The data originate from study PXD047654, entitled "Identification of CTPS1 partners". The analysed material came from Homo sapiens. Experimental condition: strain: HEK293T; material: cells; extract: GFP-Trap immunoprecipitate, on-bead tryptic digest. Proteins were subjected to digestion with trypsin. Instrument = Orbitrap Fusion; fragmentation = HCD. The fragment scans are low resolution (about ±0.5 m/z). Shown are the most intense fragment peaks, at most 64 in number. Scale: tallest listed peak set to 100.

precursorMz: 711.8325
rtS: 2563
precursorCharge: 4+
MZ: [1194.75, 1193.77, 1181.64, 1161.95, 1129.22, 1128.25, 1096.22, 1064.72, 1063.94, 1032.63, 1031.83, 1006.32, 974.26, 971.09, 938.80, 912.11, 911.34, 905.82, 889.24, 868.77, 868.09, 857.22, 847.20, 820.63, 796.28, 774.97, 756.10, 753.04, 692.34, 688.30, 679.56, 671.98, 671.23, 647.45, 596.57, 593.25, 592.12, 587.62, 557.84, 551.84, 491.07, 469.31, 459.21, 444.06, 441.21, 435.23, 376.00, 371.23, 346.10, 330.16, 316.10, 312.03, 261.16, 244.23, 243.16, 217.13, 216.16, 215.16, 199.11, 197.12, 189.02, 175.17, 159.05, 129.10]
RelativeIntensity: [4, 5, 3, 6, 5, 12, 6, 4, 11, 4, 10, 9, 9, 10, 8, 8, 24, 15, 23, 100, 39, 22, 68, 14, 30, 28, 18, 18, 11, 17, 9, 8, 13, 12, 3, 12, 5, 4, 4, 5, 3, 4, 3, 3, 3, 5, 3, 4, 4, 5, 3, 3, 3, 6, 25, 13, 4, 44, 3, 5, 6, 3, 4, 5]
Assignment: LESEMEDAYHEHQANLLRQDLM[Oxidation]R
Confidence: 99%
Mods: oxidation on M22
Calculated monoisotopic mass: 2843.2967 Da
Precursor error: +1.5 ppm
Matched intensity: 40%
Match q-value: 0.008
Species: Homo sapiens
Neutral mass: 2843.301 Da
Residues the ladder does not order: D7-A8, H12-D20, L21-M22
Annotated peaks:
| m/z | ion |
|---|---|
| 175.17 | y1 |
| 215.16 | a2 |
| 243.16 | b2 |
| 330.16 | b3 |
| 435.23 | y3 |
| 441.21 | b4-H2O |
| 459.21 | b4 |
| 593.25 | y14(3+) |
| 647.45 | y15(3+) |
| 671.23 | y16(3+) or b17(3+) |
| 756.10 | y12(2+) |
| 796.28 | y19(3+) |
| 820.63 | y13(2+) |
| 868.09 | y21(3+) |
| 889.24 | y14(2+) |
| 911.34 | y22(3+) |
| 1006.32 | y16(2+) or b17(2+) |
| 1063.94 | y17(2+) |
| 1128.25 | y18(2+) |
| 1193.77 | y19(2+) |